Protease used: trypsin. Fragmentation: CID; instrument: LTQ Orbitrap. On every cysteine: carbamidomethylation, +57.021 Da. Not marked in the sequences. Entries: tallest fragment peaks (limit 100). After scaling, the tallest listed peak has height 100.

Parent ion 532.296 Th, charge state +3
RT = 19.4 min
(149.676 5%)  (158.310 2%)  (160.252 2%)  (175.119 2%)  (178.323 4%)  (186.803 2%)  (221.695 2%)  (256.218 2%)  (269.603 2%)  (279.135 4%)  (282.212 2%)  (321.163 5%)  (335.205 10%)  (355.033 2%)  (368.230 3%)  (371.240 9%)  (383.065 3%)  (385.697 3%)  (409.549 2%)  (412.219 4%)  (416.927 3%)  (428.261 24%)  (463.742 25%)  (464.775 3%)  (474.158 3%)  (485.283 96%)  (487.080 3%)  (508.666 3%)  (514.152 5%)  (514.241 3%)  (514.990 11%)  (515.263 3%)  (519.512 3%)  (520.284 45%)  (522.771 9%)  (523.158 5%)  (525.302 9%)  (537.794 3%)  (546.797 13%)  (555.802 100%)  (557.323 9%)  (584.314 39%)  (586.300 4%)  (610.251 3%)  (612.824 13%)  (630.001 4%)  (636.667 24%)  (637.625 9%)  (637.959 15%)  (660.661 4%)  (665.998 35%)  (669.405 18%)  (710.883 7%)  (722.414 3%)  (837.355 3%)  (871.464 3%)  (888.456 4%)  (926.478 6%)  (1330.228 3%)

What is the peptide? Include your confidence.
* M(ox)KPAAPGTGVIAGGPVR (99%)

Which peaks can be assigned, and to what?
175.12: y1, 335.21: y7^2, 368.23: int(KPAA), 371.24: y3, 385.70: b8^2, 412.22: int(PGTGV), 428.26: y4, 463.74: b10^2, 485.28: y5, 515.26: b5, 520.28: b11^2, 525.30: int(PGTGVI), 546.80: b12-H2O^2, 555.80: b12^2, 584.31: b13^2, 612.82: b14^2, 669.41: y7, 710.88: b16^2, 926.48: b10

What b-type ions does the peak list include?
b5, b8, b10, b11, b12, b13, b14 and b16.

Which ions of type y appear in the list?
y1, y3, y4, y5 and y7.